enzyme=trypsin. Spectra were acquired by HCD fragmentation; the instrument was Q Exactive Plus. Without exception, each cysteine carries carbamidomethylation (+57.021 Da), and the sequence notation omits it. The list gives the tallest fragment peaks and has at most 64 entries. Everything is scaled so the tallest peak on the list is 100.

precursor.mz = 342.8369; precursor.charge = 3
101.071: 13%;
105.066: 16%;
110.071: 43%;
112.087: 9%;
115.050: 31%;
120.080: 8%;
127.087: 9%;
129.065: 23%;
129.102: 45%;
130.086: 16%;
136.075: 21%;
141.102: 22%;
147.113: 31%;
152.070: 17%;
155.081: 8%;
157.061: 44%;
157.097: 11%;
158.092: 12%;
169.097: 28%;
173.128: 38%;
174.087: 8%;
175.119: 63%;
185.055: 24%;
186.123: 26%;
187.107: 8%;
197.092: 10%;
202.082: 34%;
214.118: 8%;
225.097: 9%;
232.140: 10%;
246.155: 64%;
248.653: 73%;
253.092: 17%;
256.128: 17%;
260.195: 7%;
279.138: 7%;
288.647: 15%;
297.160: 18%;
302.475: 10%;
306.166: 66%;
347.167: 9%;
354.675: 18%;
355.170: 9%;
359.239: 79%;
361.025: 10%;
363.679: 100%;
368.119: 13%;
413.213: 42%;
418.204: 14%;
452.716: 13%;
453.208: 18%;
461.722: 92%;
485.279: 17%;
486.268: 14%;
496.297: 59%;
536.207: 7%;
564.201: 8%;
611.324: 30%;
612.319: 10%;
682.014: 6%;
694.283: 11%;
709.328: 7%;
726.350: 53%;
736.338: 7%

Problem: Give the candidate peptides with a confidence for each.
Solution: SNVDDHLAR (confidence 99%)

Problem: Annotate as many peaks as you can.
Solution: y1 +R = 175.119, y2 +A = 246.155, y3 +L = 359.239, y4 +H = 496.297, y4²⁺ = 248.653, y5 +D = 611.324, y5²⁺ = 306.166, y6 +D = 726.350, y6²⁺ = 363.679, y7²⁺ +V = 413.213, b2 +SN = 202.082, y1-NH3 = 158.092, y5-H2O²⁺ = 297.160, y6-NH3 = 709.328, y6-H2O²⁺ = 354.675, y8-NH3²⁺ = 461.722, b2-NH3 = 185.055, a2 = 174.087, int NV-CO = 186.123, int NV = 214.118, int DH-CO = 225.097, int DH = 253.092, int DDH = 368.119, immonium H = 110.071, immonium R-NH3 = 112.087

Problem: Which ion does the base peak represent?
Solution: The m/z 363.679 peak is y6²⁺, meaning the last 6 residues (DDHLAR), charge 2+.

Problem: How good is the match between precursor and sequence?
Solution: From the calculated m/z, 342.8370, an error of -0.1 ppm follows.

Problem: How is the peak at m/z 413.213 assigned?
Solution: At m/z 413.213 the ion is y7²⁺, which denotes the last 7 residues (VDDHLAR), charge 2+.

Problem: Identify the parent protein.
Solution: Kinesin motor domain-containing protein (AXG93_3242s1210, A0A176WHD9), residues 805 to 813; it is shared, with other genes numbering 1.